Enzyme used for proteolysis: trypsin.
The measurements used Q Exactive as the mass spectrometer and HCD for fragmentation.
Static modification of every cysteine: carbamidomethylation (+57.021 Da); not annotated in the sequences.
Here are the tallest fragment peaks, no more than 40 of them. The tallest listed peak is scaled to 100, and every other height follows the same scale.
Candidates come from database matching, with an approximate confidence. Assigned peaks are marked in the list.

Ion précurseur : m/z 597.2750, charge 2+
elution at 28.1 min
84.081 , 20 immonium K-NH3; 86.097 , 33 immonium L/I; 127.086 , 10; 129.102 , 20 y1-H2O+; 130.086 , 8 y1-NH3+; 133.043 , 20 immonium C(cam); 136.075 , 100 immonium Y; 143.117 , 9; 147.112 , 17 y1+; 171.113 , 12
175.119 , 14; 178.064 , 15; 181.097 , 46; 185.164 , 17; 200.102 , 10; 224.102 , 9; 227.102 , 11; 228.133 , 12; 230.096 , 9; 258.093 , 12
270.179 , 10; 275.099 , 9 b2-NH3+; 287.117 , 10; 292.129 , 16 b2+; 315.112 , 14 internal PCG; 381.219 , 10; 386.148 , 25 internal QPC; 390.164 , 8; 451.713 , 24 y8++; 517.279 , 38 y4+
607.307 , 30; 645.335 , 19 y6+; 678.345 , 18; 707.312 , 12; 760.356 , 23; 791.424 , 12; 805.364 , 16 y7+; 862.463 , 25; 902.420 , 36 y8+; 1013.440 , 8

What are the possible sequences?
YQPCGAPCLK, probability 99%

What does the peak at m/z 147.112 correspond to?
m/z 147.112, ion y1+, the last residue (K), charge 1+.

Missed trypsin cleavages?
No missed sites.

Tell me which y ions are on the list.
y1, y4, y6, y7 and y8.